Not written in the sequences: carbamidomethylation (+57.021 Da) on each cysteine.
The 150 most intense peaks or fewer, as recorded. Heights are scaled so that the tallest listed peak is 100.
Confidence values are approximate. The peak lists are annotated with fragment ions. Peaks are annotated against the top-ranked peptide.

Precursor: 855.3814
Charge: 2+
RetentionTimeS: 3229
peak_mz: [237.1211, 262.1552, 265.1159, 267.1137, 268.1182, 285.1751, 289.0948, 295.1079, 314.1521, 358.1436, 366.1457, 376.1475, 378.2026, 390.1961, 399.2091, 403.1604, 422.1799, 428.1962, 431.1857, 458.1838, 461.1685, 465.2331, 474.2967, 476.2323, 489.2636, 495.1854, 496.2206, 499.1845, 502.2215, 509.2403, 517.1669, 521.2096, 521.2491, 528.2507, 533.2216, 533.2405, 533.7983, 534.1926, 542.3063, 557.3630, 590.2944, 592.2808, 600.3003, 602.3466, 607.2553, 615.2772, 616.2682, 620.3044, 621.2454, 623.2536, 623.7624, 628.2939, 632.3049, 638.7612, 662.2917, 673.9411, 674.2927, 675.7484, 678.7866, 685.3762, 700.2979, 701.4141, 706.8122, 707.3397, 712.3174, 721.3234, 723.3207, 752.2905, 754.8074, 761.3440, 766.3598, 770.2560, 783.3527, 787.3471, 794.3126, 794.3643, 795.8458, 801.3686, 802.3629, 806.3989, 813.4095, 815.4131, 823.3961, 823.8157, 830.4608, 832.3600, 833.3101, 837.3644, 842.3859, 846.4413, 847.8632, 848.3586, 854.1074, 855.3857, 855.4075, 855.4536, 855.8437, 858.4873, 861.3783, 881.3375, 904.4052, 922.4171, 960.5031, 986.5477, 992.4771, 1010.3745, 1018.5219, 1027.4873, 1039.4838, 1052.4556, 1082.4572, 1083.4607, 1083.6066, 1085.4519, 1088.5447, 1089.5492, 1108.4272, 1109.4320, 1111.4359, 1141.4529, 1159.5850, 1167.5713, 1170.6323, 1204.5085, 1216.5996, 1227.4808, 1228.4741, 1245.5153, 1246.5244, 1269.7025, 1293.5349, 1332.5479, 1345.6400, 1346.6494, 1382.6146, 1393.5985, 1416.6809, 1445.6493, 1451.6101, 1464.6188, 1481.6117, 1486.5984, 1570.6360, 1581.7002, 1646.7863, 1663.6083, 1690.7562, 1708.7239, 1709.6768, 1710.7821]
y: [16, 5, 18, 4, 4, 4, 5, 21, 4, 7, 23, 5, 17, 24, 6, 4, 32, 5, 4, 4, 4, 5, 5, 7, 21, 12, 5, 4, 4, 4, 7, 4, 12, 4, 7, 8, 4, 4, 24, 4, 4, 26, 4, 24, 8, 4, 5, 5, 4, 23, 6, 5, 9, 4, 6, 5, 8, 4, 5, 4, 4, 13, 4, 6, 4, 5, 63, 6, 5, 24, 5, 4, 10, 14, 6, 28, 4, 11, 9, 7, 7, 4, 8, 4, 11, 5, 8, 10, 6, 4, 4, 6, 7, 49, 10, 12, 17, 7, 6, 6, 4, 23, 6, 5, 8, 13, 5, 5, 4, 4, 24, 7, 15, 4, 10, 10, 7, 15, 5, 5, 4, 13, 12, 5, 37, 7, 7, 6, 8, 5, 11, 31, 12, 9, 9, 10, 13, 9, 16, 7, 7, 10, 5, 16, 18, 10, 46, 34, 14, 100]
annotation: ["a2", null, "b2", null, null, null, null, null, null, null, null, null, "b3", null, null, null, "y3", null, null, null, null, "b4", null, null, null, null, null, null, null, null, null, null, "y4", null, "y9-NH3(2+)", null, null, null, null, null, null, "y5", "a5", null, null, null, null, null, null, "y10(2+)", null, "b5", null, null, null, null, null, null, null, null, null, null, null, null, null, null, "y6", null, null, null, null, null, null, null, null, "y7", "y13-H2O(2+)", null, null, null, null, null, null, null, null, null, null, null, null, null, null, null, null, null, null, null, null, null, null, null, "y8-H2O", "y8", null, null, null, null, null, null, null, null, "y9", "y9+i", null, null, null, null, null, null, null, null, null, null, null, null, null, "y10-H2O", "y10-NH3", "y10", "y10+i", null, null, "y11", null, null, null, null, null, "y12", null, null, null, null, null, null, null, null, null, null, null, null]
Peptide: TYLSYCQAMAVSCR (confidence 90%)
PTMs: only the fixed ones
Molecular formula: C71H112N20O23S3
Intensity explained: 24%
Precursor neutral mass: 1708.748 Da
Order not fixed by the main ion series: T1-Y2, S12-R14
Another precursor seems to contribute: M[+15.9949]FAEGAEEEVIVGDAK (2+, m/z 855.89): b2 295.1079, b3 366.1457, y4 390.1961, y5 489.2636, y6 602.3466, y7 701.4141, b7 752.2905, y8 830.4608, b8 881.3375, b9 1010.3745, y10 1088.5447, y11 1159.5850, y12 1216.5996, y13 1345.6400, y14 1416.6809

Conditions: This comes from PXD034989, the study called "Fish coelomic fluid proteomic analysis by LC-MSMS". The protein sample was treated with trypsin for digestion. For these measurements the instrument was timsTOF Pro.